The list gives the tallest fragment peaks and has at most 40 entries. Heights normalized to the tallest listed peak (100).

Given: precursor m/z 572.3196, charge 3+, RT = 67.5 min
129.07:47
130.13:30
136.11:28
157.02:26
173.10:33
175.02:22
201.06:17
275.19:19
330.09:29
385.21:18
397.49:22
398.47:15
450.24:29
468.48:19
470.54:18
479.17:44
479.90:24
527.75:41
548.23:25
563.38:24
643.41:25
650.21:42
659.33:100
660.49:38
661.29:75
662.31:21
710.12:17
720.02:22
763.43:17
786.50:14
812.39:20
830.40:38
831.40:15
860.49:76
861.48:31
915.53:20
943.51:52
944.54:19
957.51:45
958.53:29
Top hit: KTSSGSLPPPLSLFGAR
Certainty: 99%
Other contenders: none
Mods: none
Molecular formula: C77H127N21O23
Calculated mass: 1713.9414 Da
Explained intensity: 44%
Backbone bonds with an ion: 9 of 16
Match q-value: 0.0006
From protein: Potassium/sodium hyperpolarization-activated cyclic nucleotide-gated channel 4 (Hcn4, O70507)
Residues: 1152-1168
Order not fixed by the main ion series: K1-S6, F14-A16
Peak assignments:
157.02 → y(1)-18
175.02 → y(1)
450.24 → y(4)
479.17 → y(9)^2+
527.75 → y(10)^2+
548.23 → b(6)
563.38 → y(5)
650.21 → y(6)
661.29 → b(7)
662.31 → b(7) iso1
763.43 → y(7)
860.49 → y(8)
861.48 → y(8) iso1
957.51 → y(9)
958.53 → y(9) iso1

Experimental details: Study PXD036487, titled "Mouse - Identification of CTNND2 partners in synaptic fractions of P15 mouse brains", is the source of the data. Sample: Mus musculus. The sample: strain: Swiss; material: brain synaptic membrane fraction; time: postnatal day 15. The digesting enzyme was trypsin. Spectra were recorded on Orbitrap Fusion using HCD fragmentation. Fragment masses are of low resolution, good to about 0.5 m/z.